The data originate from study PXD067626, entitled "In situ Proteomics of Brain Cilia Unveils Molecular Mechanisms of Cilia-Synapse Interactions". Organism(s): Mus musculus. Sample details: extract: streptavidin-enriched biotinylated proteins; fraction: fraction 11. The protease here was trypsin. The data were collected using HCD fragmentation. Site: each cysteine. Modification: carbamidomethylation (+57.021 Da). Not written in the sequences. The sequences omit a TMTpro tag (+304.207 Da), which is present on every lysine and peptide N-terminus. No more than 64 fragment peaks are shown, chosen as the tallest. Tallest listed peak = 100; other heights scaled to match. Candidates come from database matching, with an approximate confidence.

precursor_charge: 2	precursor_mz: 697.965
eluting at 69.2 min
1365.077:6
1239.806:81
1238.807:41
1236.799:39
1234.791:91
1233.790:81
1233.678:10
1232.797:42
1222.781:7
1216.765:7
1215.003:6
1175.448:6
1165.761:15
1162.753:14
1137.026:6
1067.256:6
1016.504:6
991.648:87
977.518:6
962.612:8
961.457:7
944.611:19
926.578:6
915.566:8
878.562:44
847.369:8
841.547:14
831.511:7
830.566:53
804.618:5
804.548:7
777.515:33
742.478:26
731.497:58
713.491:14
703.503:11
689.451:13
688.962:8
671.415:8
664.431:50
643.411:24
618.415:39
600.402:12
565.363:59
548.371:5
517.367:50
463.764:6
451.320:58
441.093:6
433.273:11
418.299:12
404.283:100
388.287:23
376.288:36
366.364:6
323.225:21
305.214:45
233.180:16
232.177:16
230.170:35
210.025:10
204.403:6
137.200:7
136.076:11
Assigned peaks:
451.320: y1
565.363: y2
664.431: y3
777.515: y4
878.562: y5
991.648: y6
404.283: b1
517.367: b2
618.415: b3
731.497: b4
830.566: b5
944.611: b6
600.402: b3-H2O
713.491: b4-H2O
376.288: a1
703.503: a4
688.962: prec-H2O^2
689.451: prec-NH3^2
305.214: cleaved tag
Call: VLTLVNK (99%)
Mods: only the fixed ones | Monoisotopic mass: 1393.9154 Da | Share of listed intensity explained: 50% | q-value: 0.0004 | Residues the ladder does not order: none